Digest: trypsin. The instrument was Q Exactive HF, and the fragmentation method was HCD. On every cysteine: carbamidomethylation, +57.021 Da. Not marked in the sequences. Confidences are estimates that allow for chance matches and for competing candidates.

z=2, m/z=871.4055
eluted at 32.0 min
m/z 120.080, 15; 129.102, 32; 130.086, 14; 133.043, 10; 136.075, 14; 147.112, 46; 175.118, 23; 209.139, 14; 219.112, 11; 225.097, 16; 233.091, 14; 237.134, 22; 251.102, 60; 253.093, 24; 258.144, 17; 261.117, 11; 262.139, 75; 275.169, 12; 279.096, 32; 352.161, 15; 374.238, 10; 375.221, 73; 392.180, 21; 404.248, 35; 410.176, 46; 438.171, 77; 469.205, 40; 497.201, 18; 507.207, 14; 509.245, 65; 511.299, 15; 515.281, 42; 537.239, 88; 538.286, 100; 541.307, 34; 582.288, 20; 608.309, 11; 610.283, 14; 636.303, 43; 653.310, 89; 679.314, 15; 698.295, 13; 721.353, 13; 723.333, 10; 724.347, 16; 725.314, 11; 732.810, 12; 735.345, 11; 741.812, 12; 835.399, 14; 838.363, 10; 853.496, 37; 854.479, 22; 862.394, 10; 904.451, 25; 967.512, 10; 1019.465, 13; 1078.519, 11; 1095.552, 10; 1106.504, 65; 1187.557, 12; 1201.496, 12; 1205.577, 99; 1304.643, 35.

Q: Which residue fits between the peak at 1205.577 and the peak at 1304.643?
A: A residue mass of 99.068, that of valine (V), matches the observed gap of 99.066.

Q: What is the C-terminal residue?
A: Lysine, i.e. K.

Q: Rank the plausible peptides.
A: GQDHVVSDFSEHGSLK, 0.99

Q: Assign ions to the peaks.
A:
120.080: imm(F)
129.102: y1-18
130.086: y1-17
147.112: y1
258.144: internal GSL
352.161: internal DHV
404.248: y4
410.176: a4
438.171: b4
509.245: a5
537.239: b5
541.307: y5
608.309: a6
636.303: b6
698.295: b13^2
721.353: y13^2
723.333: b7
732.810: b14-18^2
741.812: b14^2
838.363: b8
862.394: prec-18^2
904.451: y8
1019.465: y9
1106.504: y10
1187.557: y11-18
1201.496: b11
1205.577: y11
1304.643: y12

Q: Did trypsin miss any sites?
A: Zero.